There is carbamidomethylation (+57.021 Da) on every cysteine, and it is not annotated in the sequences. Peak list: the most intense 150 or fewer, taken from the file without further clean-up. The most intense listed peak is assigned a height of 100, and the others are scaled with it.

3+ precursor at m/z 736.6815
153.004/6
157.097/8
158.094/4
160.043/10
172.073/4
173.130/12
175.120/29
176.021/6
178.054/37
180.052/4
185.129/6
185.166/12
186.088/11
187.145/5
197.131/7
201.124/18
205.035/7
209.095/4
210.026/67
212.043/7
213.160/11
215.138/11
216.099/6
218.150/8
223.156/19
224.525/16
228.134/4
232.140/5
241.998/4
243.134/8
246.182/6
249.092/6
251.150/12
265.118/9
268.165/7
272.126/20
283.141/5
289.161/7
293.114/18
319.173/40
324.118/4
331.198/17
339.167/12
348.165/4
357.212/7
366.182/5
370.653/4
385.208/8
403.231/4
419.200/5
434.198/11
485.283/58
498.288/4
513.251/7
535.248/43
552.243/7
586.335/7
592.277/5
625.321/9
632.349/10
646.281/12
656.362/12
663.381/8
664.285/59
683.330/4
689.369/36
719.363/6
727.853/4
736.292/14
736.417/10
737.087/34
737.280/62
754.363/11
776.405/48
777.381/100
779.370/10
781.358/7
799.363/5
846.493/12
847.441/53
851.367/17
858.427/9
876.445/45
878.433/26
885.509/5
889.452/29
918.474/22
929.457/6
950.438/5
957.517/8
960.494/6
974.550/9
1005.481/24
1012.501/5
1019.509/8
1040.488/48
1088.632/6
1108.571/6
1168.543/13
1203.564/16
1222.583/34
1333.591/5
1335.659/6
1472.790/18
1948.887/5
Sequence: APVIDEETGQYEVLETDGSR
Certainty: firm, 99%
Modified residues: none
Elemental formula: C93H146N24O38
Calculated mass: 2207.0230 Da
Matched intensity: 31%
Observed mass: 2207.023 Da
Order not shown by the fragments: A1-V3, I4-E6, T8-Q10, G18-S19
Interpreted peaks: 777.381 -> y7+ | 664.285 -> y6+ | 1040.488 -> b10+ | 876.445 -> y8+ | 535.248 -> y5+ | 319.173 -> y3+ | 175.120 -> y1+ | 1005.481 -> y9+ | 1203.564 -> b11+ | 1168.543 -> y10+ | 646.281 -> y6-H2O+ | 434.198 -> y4+ | 754.363 -> b7+ | 625.321 -> b6+ | 858.427 -> y8-H2O+ | 268.165 -> b3+ | 1012.501 -> a10+ | 727.853 -> y13++ | 683.330 -> internal PVIDEE | 158.094 -> y1-NH3+

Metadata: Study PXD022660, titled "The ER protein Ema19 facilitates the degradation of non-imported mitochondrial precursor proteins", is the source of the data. Species in the dataset: Chlamydomonas reinhardtii and Saccharomyces cerevisiae. enzyme=trypsin. Run on Q Exactive HF. Note that fragments of known charge are reported as if singly charged.